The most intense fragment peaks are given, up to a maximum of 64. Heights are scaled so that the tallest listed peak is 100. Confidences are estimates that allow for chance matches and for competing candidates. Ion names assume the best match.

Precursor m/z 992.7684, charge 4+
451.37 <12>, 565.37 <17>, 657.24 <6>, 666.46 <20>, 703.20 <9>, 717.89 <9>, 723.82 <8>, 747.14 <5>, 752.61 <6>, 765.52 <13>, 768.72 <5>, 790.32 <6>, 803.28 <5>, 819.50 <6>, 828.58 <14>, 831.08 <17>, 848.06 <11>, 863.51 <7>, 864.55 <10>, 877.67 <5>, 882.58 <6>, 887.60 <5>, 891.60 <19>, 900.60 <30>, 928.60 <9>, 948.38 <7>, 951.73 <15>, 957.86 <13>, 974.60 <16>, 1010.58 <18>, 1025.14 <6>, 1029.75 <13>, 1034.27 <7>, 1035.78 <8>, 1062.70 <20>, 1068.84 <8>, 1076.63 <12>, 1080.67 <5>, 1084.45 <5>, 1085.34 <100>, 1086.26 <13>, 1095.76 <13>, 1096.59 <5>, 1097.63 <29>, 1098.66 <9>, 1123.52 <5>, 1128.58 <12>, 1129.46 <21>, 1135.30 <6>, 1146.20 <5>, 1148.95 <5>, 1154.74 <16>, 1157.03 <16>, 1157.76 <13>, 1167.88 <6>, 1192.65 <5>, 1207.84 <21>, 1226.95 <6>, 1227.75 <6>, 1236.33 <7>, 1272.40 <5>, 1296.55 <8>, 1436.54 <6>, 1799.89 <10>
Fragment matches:
451.37: y1 +K(+304.21)
565.37: y2 +N
666.46: y3 +T
765.52: y4 +V
864.55: y5 +V
831.08: y11^2
887.60: y12^2 +I
951.73: y13^2 +Q
1085.34: y16^2 +PGL
1128.58: y17^2 +S
1157.03: y18^2 +G
1207.84: y19^2 +T
1272.40: y20^2 +E
1436.54: y24^2
863.51: b5
1010.58: b6 +F
1097.63: b7 +S
828.58: b13^2
1799.89: b15 +GS
900.60: b15^2
1034.27: b18^2 +PGL
1154.74: b20^2 +QI
1236.33: b21^2 +Y
1080.67: b7-NH3
891.60: b15-H2O^2
1025.14: b18-H2O^2
1098.66: b7 13C
Sequence: (+304.21)-LQSTEFSPSGSETGSPGLQIYPYEMLVVTNK(+304.21)
Conf.: very high, 99%
Other possibilities: none
Calculated monoisotopic mass: 3967.0422 Da
Precursor error: +0.6 ppm
Cleavages seen: 17 of 30
From protein: Isoform 2 of Dematin (DMTN, Q08495-2)
Neutral mass: 3967.044 Da

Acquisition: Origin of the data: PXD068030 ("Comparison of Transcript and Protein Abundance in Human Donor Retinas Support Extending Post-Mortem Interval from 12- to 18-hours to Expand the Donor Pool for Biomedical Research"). Sample: Homo sapiens. Retina punches were lysed in SDS/TEAB by bead beating and sonication, then S-Trap trypsin digested and TMTpro 16-plex labelled. The mixture was split into 20 online high-pH fractions, then run on low-pH 140-min RP LC on an Orbitrap Eclipse with SPS-MS3. Experimental condition: material: retina (macular punch inferior to fovea); mixed in multiplex: post-mortem interval 12 h and 18 h, 7 donors; fraction: high pH fraction 30% acetonitrile. Enzymatic digestion was performed using trypsin. Acquired on Orbitrap Eclipse with CID. The fragment scans are low resolution (about ±0.5 m/z).